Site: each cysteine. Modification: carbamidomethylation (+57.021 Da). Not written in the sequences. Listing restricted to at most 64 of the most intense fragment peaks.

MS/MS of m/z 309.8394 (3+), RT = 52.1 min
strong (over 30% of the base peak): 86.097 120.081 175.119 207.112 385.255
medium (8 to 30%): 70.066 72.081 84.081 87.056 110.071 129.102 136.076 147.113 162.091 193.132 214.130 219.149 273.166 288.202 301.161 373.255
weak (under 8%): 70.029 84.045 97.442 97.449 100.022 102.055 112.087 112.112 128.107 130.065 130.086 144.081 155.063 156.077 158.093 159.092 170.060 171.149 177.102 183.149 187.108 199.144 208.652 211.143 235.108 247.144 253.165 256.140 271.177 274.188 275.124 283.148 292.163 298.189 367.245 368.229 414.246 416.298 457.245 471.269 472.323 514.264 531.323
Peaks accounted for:
- 147.113: y1 +K
- 457.245: y3 +FY
- 514.264: y4 +G
- 214.130: b2 +RG
- 301.161: b3 +S
- 414.246: b4 +L
- 471.269: b5 +G
- 129.102: y1-18
- 130.086: y1-17
- 283.148: b3-18
- 273.166: a3
- 84.081: imm(K-17)
- 86.097: imm(L/I)
- 112.087: imm(R-17)
- 120.081: imm(F)
- 136.076: imm(Y)
Proposed peptides:
* RGSLGFYK, probability 0.99
PTMs: none; Matched intensity: 35%; Source protein: Spectrin beta chain (Sptbn2, Q68FG2); Location: 2252-2259; Neutral mass: 926.496 Da; Order taken from the database: R1-G2, F6-Y7

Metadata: The sample derives from Mus musculus. The sample: material: whole brain lysate immunoprecipitate; treatment: anti-Gαo IP, GDP; dose: 100 µM nucleotide; extract: gel plug in-gel tryptic digest. The digest was prepared with trypsin. Instrument and fragmentation method: Q Exactive Plus, HCD.